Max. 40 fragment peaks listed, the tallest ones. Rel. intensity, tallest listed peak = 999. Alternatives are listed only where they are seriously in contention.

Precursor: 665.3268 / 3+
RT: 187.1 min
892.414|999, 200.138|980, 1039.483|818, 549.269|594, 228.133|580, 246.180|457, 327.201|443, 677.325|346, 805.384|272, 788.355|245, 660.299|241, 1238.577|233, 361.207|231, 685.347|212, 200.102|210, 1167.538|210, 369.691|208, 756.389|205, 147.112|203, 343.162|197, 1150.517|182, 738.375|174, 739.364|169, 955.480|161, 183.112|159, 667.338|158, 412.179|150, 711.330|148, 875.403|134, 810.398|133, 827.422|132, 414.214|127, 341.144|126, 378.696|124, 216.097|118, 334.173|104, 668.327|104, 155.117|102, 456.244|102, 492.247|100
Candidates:
- NLVEQTAAQFSQQGMDVK (99%)
Mods: none | Error: +0.5 ppm | Share of listed intensity explained: 85% | Order not shown by the fragments: N1-L2, Q5-T6
Labelled peaks:
m/z 892.414: y8
m/z 200.138: a2
m/z 1039.483: y9
m/z 549.269: y5
m/z 228.133: b2
m/z 246.180: y2
m/z 327.201: b3
m/z 677.325: y6
m/z 805.384: y7
m/z 788.355: y7-NH3
m/z 660.299: y6-NH3
m/z 1238.577: y11
m/z 361.207: y3
m/z 685.347: b6
m/z 200.102: int(AQ)
m/z 1167.538: y10
m/z 756.389: b7
m/z 147.112: y1
m/z 1150.517: y10-NH3
m/z 738.375: b7-H2O
m/z 739.364: b7-NH3
m/z 955.480: b9
m/z 667.338: b6-H2O
m/z 810.398: b8-NH3
m/z 827.422: b8
m/z 216.097: int(SQ)
m/z 668.327: b6-NH3
m/z 456.244: b4
m/z 492.247: y4

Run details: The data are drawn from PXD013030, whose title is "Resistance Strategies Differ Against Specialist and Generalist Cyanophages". Recorded for this sample: organism: Synechococcus; treatment: cyanophage infection. Digest: trypsin. Precursors were fragmented using HCD; instrument: Q Exactive.